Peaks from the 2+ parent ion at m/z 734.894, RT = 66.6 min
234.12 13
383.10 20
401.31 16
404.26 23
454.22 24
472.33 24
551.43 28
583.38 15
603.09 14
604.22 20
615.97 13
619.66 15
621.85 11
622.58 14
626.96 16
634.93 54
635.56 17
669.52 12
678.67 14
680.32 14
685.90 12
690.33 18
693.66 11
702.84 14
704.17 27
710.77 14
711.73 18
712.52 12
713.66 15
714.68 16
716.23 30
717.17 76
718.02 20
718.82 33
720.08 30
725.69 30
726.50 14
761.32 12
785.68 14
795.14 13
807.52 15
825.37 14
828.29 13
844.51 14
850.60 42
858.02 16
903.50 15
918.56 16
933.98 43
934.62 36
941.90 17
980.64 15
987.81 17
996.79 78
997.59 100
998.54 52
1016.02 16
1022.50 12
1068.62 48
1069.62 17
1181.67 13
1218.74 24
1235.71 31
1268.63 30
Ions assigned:
| m/z | ion |
|---|---|
| 234.12 | y2 |
| 404.26 | y4 |
| 551.43 | y5 |
| 850.60 | y8 |
| 997.59 | y9 |
| 1068.62 | y10 |
| 1181.67 | y11 |
| 1268.63 | y12 |
| 634.93 | y12 2+ |
| 401.31 | b4 |
| 472.33 | b5 |
| 918.56 | b9 |
| 1235.71 | b12 |
| 1218.74 | b12-NH3 |
| 998.54 | y9 M+1 |
| 1069.62 | y10 M+1 |
First choice: TVSLAFNNAFGISK (prob. 99%)
Elemental formula: C67H105N17O20
Intensity explained: 35%
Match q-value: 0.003
Observed mass: 1467.773 Da
Specificity: one end was not made by the enzyme
Order taken from the database: T1-V2, N7-A9, G11-I12, S13-K14

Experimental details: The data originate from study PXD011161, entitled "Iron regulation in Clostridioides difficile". Source species: Clostridioides difficile 050-P50-2011. The sample: material: cells (cytoplasmic proteome); genotype: wild type; treatment: high iron; dose: 15 µM iron; time: exponential growth phase; medium: Clostridium difficile minimal medium (CDMM). The peptides result from digestion with trypsin. MS2 spectra: CID, acquired on LTQ Orbitrap Elite. Fragment masses are of low resolution, good to about 0.5 m/z.